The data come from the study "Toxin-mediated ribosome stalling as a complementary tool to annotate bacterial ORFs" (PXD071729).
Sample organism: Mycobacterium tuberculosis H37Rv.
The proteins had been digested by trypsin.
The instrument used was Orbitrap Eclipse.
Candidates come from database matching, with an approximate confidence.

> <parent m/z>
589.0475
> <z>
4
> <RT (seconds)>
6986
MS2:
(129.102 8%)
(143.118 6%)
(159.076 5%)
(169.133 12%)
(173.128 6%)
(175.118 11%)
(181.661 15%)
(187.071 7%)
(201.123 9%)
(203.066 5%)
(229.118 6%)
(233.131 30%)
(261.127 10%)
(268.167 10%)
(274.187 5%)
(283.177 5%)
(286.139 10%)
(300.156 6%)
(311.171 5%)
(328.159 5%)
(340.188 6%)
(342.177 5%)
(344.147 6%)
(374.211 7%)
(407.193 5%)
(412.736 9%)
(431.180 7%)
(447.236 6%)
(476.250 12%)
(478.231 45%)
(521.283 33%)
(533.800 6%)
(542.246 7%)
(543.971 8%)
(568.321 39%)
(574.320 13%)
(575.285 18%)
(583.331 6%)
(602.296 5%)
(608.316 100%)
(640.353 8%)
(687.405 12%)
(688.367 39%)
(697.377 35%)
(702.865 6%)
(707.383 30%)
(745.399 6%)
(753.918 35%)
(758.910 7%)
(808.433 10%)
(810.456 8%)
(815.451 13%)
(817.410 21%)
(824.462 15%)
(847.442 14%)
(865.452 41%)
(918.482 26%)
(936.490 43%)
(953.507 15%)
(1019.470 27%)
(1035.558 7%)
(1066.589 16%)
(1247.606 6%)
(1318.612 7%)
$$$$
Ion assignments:
| m/z | ion |
|---|---|
| 159.08 | int. GT |
| 173.13 | int. TV-CO |
| 175.12 | y1+ |
| 187.07 | int. DA |
| 201.12 | int. TV |
| 203.07 | int. SD |
| 229.12 | int. DI |
| 274.19 | y2+ |
| 286.14 | int. DAV |
| 300.16 | int. IDA |
| 340.19 | int. PLE |
| 344.15 | int. DID |
| 407.19 | b3+ |
| 431.18 | int. SDID |
| 447.24 | y3-NH3+ |
| 478.23 | b4+ |
| 521.28 | y4+ |
| 542.25 | int. PLESD |
| 575.29 | b5+ |
| 608.32 | y5+ |
| 688.37 | b6+ |
| 707.38 | y6+ |
| 808.43 | y7+ |
| 817.41 | b7+ |
| 847.44 | y8-H2O+ |
| 865.45 | y8+ |
| 918.48 | y9-H2O+ |
| 936.49 | y9+ |
| 1019.47 | b9+ |
| 1035.56 | y10+ |
| 1318.61 | b12+ |
Likeliest peptide: KYDAPLESDIDAVAGTVSGW(kyn)VR (confidence 90%)
PTMs: oxidation to kynurenine on W20
Elemental formula: C103H161N27O36
Theoretical neutral mass: 2352.1598 Da
Precursor error: +0.5 ppm
Share of listed intensity explained: 59%
Bonds covered: 15 of 21
Protein: Putative acetolactate synthase large subunit IlvX (ilvX, O53554)
Protein's organism: Mycobacterium tuberculosis
Order not shown by the fragments: K1-D3, S8-D9, I10-A12, G19-W20